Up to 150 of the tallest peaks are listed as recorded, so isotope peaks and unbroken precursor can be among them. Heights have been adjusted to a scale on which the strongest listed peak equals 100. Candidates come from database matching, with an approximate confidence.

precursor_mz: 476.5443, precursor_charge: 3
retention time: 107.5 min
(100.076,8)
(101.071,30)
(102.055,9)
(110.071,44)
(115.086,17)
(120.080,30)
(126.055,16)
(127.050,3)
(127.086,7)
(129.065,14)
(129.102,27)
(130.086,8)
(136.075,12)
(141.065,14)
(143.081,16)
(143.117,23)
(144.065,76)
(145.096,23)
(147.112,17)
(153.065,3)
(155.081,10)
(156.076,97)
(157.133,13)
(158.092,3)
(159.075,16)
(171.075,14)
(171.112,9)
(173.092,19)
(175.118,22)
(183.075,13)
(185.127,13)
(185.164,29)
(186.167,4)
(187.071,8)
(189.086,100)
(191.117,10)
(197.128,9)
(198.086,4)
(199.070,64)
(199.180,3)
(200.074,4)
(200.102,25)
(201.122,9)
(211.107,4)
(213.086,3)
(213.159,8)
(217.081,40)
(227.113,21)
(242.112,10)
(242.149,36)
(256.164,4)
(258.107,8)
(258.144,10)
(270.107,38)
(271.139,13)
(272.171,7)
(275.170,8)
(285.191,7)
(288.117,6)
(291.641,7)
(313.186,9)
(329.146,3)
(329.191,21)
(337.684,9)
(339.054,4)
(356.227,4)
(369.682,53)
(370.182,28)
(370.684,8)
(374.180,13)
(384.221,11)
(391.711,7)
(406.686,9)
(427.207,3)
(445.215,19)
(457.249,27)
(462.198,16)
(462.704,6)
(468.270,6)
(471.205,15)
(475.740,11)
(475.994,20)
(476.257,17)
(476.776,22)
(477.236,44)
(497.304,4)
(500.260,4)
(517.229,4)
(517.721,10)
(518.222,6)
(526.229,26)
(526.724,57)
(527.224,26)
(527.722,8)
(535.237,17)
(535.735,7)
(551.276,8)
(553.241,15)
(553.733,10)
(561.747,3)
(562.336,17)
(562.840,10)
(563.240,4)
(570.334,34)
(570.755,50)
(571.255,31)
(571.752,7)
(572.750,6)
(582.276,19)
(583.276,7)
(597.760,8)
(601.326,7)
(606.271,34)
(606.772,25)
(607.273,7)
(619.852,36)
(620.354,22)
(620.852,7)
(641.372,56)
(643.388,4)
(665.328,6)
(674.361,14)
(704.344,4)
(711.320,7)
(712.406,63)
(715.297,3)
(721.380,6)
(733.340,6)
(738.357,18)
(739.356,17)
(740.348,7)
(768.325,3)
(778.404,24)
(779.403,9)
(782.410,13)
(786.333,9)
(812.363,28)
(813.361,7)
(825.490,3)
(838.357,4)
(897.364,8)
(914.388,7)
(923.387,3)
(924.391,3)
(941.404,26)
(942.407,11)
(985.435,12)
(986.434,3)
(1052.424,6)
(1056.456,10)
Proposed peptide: DTAAQETEHAFAH, probability 0.99
Mods: none
Chemical formula: C60H86N18O23
Calculated monoisotopic mass: 1426.6113 Da
Share of listed intensity explained: 41%
Cleavages seen: 11 of 12
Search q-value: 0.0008
Measured neutral mass: 1426.611 Da
Specificity: one end was not made by the enzyme
Stretches of unproven order: D1-T2
Fragment assignments: imm(Q) 101.071, imm(E) 102.055, imm(H) 110.071, imm(F) 120.080, y1 156.076, a2 189.086, b2-H2O 199.070, b2-H2O isotope 200.074, b2 217.081, y2 227.113, b3-H2O 270.107, int. AAQ 271.139, b3 288.117, y5 2+ 291.641, int. AQE 329.146, y3 374.180, y7 2+ 406.686, y4-H2O 427.207, y4 445.215, y8-H2O 2+ 462.198, y8-H2O 2+ isotope 462.704, y8 2+ 471.205, y9-H2O 2+ 526.229, y9-NH3 2+ 526.724, y9-NH3 2+ isotope 527.224, y9-NH3 2+ 2nd isotope 527.722, y9 2+ 535.237, y9 2+ isotope 535.735, y10-H2O 2+ 561.747, y10 2+ 570.755, y10 2+ isotope 571.255, y10 2+ 2nd isotope 571.752, y5 582.276, y5 isotope 583.276, y11-NH3 2+ 597.760, y11 2+ 606.271, y11 2+ isotope 606.772, y11 2+ 2nd isotope 607.273, y6 711.320, y7 812.363, y7 isotope 813.361, y8-H2O 923.387, y8-H2O isotope 924.391, y8 941.404, y8 isotope 942.407

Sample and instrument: Protease for the digest: trypsin. Measured on Q Exactive (HCD).